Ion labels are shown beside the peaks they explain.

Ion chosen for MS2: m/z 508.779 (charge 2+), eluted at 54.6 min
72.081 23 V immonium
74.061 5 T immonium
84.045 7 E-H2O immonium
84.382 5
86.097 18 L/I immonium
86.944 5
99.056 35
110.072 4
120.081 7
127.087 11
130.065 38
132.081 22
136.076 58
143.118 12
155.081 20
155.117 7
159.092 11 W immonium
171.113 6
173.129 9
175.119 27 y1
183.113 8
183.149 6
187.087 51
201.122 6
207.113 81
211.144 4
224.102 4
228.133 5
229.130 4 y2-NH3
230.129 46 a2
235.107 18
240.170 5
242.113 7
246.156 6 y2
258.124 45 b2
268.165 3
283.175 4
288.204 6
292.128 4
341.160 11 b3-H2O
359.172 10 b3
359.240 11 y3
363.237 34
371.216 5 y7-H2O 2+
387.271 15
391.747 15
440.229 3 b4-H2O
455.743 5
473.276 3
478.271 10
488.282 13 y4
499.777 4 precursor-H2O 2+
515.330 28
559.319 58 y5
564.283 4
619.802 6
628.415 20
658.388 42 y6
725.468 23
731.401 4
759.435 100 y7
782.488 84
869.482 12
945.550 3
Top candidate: AWTVAEIAR
ID confidence: almost certain
Close rivals: none
Theoretical neutral mass: 1015.5451 Da | Matched intensity: 38% | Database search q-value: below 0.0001 | Protein match: NAD-dependent epimerase/dehydratase (Pden_3553, A1B7X9) | Organism: Paracoccus denitrificans | Stretches of unproven order: A1-W2
Probable second peptide in the scan: AYGPLQVIR (2+), giving b2 235.107, y2 288.204, b3 292.128, y3 387.271, y4 515.330, y5 628.415, y6 725.468, y7 782.488, y8 945.550

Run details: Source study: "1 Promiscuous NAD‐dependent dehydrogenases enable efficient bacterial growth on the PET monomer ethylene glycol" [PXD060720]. This sample is of Paracoccus denitrificans SD1 origin. The sample: material: cells. Proteolytic enzyme: trypsin. Mass spectrometer: Orbitrap Exploris 480. Fragmentation method: HCD.